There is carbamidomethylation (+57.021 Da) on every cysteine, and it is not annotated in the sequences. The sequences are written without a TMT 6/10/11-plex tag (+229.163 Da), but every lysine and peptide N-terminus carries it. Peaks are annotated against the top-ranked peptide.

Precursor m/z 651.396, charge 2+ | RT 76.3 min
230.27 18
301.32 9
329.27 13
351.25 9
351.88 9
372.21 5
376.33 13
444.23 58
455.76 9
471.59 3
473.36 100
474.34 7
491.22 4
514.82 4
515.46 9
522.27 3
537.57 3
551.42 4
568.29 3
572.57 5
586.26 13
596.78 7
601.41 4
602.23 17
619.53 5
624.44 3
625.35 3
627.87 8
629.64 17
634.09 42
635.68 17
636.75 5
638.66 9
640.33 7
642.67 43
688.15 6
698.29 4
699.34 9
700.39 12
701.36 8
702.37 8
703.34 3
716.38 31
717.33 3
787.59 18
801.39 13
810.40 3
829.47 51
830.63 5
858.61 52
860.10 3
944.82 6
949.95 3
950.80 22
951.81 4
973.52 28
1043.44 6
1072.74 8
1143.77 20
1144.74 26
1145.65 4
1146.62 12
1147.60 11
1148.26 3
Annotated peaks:
376.33,y1+
473.36,y2+
700.39,y4+
787.59,y5+
858.61,y6+
973.52,y7+
329.27,b1+
444.23,b2+
515.46,b3+
602.23,b4+
716.38,b5+
829.47,b6+
698.29,b5-H2O+
699.34,b5-NH3+
301.32,a1+
642.67,precursor-H2O++
474.34,y2+ isotope
717.33,b5+ isotope
830.63,b6+ isotope
Candidate sequences:
1. VDASNLPK	99%
Formula: C52[13C]8H102N12[15N]2O17
Theoretical neutral mass: 1300.7756 Da
Explained intensity: 55%
Bonds covered: 7 of 7
Protein's organism: Paratrimastix pyriformis
Precursor neutral mass: 1300.777 Da
Order not shown by the fragments: none

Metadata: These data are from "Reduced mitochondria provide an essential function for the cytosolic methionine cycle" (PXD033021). Sample: Paratrimastix pyriformis. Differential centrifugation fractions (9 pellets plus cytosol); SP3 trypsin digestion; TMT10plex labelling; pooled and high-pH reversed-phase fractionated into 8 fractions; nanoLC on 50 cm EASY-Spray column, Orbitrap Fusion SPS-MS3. Conditions of this sample: material: cells; tmt channels: differential centrifugation subcellular fractions (LOPIT). enzyme=trypsin. Spectra were recorded on Orbitrap Fusion using CID fragmentation. Expect fragment mass errors of up to 0.5 m/z.